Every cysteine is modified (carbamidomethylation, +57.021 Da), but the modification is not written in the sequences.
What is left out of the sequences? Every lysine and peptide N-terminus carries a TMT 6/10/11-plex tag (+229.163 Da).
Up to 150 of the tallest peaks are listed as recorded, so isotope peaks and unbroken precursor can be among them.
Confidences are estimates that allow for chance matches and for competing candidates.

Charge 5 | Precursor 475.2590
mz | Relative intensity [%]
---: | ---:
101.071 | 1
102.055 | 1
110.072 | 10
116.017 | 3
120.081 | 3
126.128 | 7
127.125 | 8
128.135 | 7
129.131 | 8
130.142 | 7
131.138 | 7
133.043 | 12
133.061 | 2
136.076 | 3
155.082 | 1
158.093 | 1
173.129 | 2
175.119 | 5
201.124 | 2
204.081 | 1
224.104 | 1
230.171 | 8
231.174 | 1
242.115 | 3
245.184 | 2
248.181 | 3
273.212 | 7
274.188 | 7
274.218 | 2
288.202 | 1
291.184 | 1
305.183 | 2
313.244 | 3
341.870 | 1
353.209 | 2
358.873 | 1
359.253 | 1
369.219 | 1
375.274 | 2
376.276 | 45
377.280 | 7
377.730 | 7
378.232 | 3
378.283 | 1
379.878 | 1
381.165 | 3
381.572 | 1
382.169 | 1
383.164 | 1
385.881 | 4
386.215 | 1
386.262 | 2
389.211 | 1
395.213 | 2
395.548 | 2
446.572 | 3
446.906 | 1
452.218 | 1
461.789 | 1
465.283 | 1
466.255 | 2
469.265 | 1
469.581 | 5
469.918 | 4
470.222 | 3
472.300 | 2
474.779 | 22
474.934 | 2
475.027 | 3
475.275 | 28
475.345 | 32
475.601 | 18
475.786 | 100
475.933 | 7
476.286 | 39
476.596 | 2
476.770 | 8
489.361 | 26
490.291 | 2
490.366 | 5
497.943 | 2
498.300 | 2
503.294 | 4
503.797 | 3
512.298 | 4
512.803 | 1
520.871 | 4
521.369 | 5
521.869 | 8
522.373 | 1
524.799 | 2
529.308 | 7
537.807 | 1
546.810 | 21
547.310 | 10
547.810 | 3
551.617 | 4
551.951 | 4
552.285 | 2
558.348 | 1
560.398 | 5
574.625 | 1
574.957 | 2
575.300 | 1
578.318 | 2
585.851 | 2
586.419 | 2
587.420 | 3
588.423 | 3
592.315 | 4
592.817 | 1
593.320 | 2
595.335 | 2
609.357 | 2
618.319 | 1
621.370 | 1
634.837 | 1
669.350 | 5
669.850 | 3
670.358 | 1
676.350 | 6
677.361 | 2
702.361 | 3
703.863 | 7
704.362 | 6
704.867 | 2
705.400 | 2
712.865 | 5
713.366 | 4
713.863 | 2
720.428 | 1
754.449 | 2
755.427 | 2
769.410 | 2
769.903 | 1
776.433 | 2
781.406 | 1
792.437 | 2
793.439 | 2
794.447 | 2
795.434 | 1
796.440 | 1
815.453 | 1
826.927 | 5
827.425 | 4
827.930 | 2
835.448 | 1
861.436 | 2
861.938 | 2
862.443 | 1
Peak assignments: y1 376.276; y2 489.361; y8^2 546.810; immonium C(cam) 133.043; y8^2 isotope 547.310; whole tag 230.171; reporter 127.125; reporter 129.131; b11-18^2 703.863; reporter 128.135; reporter 126.128; reporter 131.138; reporter 130.142; b4^2 377.730; y1 isotope 377.280; b11-18^2 isotope 704.362; b13^2 826.927; b11^2 712.865; y3 560.398; b10^2 669.350; y2 isotope 490.366; b13^3 551.617; b7-18^2 503.294; b13^3 isotope 551.951; b13^2 isotope 827.425; b8^2 592.315; b7^2 512.298; b11^2 isotope 713.366; y8^2 2nd isotope 547.810; int PGS 242.115; b10^2 isotope 669.850; int PGSLD 470.222; b7-18^2 isotope 503.797; b4^2 isotope 378.232; b10^3 446.572; b8^3 395.213; b13^3 2nd isotope 552.285; b11^2 2nd isotope 713.863; b8^3 isotope 395.548; b4 754.449; y2^2 245.184; b8^2 2nd isotope 593.320; b12^2 769.410; b11-18^2 2nd isotope 704.867; y9^2 595.335; b13^2 2nd isotope 827.930; int SL 201.124; int SL-28 173.129; y6-17^2 466.255; int PG 155.082; y4 720.428; b8^2 isotope 592.817; b10^3 isotope 446.906; int PGS-18 224.104; b10^2 2nd isotope 670.358; y1 2nd isotope 378.283; b4-17^2 369.219; y5 835.448; whole tag isotope 231.174; b7^2 isotope 512.803; y1-17 359.253; b7^3 341.870
Candidate: RRPDAPTCPGSLDCALK - very high
Chemical formula: C94[13C]8H172N28[15N]2O30S2
Calculated monoisotopic mass: 2371.2506 Da
Mass error: +3.4 ppm
Matched intensity: 41%
Protein match: Neural proliferation differentiation and control protein 1 (Npdc1, F7EWX9)
Location: 35-51
Species: Rattus norvegicus
Observed mass: 2371.259 Da
Peptide ends: one end was not made by the enzyme
Stretches of unproven order: R1-D4, A5-T7

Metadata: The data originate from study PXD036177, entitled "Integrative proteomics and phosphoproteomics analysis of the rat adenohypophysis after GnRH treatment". Organism of origin: Rattus norvegicus. Experimental condition: material: adenohypophysis; multiplexed conditions: negative control and GnRH (gonadorelin) treated. The digestion used trypsin. Peptides were fragmented with HCD and the spectra were recorded on Q Exactive HF.